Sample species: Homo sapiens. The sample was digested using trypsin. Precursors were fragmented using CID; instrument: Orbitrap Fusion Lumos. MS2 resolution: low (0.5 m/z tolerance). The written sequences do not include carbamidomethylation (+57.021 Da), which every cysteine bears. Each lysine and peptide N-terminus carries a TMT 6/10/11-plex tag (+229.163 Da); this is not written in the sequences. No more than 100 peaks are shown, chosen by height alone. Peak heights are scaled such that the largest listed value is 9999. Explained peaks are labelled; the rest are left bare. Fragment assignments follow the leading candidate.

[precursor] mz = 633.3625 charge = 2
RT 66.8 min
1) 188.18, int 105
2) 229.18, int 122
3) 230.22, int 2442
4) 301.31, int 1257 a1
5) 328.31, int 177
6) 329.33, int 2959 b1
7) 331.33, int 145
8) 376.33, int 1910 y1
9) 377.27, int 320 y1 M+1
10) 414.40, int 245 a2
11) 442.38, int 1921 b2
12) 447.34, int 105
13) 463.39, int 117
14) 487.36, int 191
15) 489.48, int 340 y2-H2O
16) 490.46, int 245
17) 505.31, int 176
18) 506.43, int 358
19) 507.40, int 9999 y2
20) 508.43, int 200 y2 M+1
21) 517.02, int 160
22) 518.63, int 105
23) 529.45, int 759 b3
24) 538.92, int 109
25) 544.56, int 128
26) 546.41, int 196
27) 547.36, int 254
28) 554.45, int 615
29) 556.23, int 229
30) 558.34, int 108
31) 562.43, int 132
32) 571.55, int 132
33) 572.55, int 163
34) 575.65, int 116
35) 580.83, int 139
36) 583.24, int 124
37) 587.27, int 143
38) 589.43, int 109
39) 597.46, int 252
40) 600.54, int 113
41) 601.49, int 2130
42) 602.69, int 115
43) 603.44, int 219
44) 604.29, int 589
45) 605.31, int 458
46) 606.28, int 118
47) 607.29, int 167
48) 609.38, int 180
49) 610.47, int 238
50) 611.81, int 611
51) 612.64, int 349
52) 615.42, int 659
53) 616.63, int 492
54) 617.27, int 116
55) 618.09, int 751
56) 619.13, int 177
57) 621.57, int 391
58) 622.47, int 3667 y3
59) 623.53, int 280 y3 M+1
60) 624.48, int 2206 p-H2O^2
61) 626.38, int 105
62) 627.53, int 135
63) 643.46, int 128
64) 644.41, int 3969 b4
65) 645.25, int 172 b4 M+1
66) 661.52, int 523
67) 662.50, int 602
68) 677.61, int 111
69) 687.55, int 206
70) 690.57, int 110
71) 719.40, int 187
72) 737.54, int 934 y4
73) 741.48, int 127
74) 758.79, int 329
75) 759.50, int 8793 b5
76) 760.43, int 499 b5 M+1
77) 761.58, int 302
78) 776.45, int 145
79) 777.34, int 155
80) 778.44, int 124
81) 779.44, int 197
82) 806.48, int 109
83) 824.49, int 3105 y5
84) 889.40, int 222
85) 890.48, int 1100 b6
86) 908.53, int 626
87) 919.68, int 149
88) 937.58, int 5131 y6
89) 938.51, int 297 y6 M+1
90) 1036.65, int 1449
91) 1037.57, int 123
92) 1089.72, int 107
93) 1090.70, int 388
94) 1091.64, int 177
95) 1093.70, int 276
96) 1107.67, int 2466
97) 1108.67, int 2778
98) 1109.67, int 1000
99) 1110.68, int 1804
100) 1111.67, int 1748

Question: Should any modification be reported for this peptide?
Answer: No modifications to list.

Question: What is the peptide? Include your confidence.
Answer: VLSDDMK
Estimated probability: 99%